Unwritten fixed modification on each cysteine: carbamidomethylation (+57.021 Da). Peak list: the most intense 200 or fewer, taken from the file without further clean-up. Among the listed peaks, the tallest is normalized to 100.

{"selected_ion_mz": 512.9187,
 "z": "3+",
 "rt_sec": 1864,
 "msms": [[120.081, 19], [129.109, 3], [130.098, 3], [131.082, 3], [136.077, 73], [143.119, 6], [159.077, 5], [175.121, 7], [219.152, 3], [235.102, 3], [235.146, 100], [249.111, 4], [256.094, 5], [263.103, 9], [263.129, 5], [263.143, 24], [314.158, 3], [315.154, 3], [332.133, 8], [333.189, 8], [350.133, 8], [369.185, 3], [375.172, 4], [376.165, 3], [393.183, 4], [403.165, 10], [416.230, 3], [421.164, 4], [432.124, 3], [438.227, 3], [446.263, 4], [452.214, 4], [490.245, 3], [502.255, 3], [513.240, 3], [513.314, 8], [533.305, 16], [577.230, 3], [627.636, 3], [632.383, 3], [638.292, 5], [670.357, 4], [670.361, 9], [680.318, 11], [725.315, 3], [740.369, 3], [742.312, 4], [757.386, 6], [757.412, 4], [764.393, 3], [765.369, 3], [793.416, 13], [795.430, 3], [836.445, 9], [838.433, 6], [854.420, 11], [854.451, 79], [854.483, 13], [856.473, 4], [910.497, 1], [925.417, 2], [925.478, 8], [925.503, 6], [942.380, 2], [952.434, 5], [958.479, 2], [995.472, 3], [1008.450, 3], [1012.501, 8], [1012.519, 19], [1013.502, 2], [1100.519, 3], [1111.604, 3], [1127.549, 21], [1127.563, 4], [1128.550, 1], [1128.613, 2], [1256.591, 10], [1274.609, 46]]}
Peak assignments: y1 +R at 175.121, y3 +SA at 333.189, y4 +I at 446.263, y5 +S at 533.305, y6 +H at 670.361, y7 +S at 757.386, y8 +P at 854.451, y9 +A at 925.478, y10 +S at 1012.519, y11 +D at 1127.549, y12 +F at 1274.609, b2 +YV at 263.143, y7-NH3 at 740.369, y8-H2O at 836.445, y10-NH3 at 995.472, y12-H2O at 1256.591, a2 at 235.146, int SA-CO at 131.082, int SA at 159.077, int FD at 263.103, int FDS at 350.133, imm. F at 120.081, imm. Y at 136.077, y11 13C at 1128.550
Ranked matches:
* YVFDSAPSHSISAR, 0.99
Formula: C68H101N19O22
Mass error: -1.7 ppm
Share of listed intensity explained: 67%
Bonds covered: 11 of 13
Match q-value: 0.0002
Measured neutral mass: 1535.734 Da

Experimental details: Species listed for the study: Pan troglodytes and Pongo pygmaeus. Ejaculates were centrifuged to separate seminal plasma from PBS-washed sperm. Proteins were run on 10% SDS-PAGE and each lane cut into 4 slices, then reduced, alkylated and digested with Lys-C/trypsin. Peptides were desalted and analysed by LC-MS/MS on an Orbitrap Fusion and searched against human SwissProt with Mascot. Recorded for this sample: material: sperm cells. Protein cleavage by trypsin. The instrument used was Orbitrap Fusion.